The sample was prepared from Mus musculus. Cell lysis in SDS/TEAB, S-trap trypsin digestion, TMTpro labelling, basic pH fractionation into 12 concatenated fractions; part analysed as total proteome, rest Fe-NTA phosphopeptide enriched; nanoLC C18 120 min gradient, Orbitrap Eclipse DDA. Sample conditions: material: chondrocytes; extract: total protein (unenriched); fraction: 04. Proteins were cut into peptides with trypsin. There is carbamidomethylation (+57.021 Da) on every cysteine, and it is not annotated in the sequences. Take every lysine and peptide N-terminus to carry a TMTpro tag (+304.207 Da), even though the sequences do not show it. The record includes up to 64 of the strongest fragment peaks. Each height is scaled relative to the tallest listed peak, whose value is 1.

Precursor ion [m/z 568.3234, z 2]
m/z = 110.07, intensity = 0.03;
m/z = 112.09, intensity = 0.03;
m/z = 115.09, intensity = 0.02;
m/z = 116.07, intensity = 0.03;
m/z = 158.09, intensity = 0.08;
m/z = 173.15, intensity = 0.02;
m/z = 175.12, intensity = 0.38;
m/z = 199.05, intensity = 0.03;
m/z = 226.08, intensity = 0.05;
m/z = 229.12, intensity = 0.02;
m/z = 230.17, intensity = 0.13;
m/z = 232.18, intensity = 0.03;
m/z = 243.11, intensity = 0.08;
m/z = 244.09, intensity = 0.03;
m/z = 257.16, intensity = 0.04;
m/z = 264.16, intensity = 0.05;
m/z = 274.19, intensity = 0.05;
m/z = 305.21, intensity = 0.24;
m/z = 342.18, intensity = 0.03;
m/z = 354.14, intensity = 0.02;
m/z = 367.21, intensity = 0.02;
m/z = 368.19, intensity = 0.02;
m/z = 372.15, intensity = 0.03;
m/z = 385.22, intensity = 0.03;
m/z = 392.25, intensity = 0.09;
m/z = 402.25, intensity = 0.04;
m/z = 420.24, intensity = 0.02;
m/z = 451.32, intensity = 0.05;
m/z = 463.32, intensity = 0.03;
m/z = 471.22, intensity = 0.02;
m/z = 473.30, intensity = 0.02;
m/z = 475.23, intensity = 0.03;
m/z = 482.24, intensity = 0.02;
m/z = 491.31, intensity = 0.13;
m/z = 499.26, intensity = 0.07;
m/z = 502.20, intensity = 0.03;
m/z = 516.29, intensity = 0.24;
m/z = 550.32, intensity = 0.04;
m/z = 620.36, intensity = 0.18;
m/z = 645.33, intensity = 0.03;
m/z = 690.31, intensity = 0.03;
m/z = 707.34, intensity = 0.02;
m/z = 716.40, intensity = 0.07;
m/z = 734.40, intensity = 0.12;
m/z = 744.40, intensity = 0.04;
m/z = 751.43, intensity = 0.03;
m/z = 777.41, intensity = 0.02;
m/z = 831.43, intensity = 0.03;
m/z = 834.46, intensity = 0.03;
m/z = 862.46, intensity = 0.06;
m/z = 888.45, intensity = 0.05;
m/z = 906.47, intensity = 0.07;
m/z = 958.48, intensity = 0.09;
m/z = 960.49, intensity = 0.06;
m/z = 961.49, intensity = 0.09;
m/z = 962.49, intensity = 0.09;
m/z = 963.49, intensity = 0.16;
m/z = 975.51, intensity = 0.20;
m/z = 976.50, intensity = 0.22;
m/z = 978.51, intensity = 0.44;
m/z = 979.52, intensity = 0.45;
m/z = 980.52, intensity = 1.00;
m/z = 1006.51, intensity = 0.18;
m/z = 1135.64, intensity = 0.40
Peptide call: SVENQVR (very high, 99%)
Error: +0.4 ppm
Intensity explained: 38%
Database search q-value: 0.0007
Order not shown by the fragments: none
Marked peaks: imm(R-NH3) 112.09, y1-NH3 158.09, y1 175.12, y2-NH3 257.16, y2 274.19, tag ion 305.21, int NQV 342.18, int ENQ-H2O 354.14, int ENQ 372.15, y3-NH3 385.22, b1 392.25, y3 402.25, a2 463.32, int VENQ 471.22, b2-H2O 473.30, b2 491.31, y4-NH3 499.26, y4 516.29, b3 620.36, y5 645.33, b4 734.40, y6 744.40, a5 834.46, b5 862.46, precursor 1135.64